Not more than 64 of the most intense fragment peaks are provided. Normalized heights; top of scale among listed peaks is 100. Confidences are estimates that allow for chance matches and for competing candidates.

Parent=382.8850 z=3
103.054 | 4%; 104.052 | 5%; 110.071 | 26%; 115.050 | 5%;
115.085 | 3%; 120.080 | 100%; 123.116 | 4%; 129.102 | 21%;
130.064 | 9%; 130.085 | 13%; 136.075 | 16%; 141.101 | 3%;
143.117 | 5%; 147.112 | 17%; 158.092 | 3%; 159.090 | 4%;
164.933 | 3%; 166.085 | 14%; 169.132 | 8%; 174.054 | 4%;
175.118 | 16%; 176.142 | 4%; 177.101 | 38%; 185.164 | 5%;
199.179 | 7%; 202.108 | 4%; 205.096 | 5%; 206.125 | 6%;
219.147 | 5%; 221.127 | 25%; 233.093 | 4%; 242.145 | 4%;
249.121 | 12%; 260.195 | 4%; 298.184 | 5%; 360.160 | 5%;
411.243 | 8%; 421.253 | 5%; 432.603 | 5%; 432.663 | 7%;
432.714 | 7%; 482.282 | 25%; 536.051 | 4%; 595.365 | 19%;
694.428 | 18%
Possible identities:
1) GFTFVIAHVR (0.99)
Elemental formula: C55H83N15O12 | Precursor mass error: -1.2 ppm | Bond coverage: 7 of 9 | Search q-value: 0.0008 | Measured neutral mass: 1145.633 Da
Peak assignments:
103.054 | 4% (?); 104.052 | 5% (?); 110.071 | 26% (imm H); 115.050 | 5% (?);
115.085 | 3% (?); 120.080 | 100% (imm F); 123.116 | 4% (?); 129.102 | 21% (?);
130.064 | 9% (?); 130.085 | 13% (?); 136.075 | 16% (?); 141.101 | 3% (?);
143.117 | 5% (?); 147.112 | 17% (?); 158.092 | 3% (y1-NH3); 159.090 | 4% (?);
164.933 | 3% (?); 166.085 | 14% (?); 169.132 | 8% (?); 174.054 | 4% (?);
175.118 | 16% (y1); 176.142 | 4% (?); 177.101 | 38% (a2); 185.164 | 5% (?);
199.179 | 7% (?); 202.108 | 4% (?); 205.096 | 5% (b2); 206.125 | 6% (y3++);
219.147 | 5% (?); 221.127 | 25% (FT-CO internal); 233.093 | 4% (?); 242.145 | 4% (?);
249.121 | 12% (FT internal); 260.195 | 4% (?); 298.184 | 5% (y5++); 360.160 | 5% (?);
411.243 | 8% (y3); 421.253 | 5% (y7++); 432.603 | 5% (?); 432.663 | 7% (?);
432.714 | 7% (?); 482.282 | 25% (y4); 536.051 | 4% (?); 595.365 | 19% (y5);
694.428 | 18% (y6)

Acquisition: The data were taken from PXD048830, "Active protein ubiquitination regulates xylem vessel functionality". The biological material was derived from Arabidopsis thaliana. Recorded for this sample: material: seedling; treatment: dexamethasone (DEX); dose: 10 uM; time: 6 h; medium: Murashige and Skoog medium; extract: ubiquitin remnant (K-ε-GG) peptide immunoprecipitation. Proteolytic enzyme: trypsin. For these measurements the instrument was Q Exactive Plus and fragmentation was done by HCD.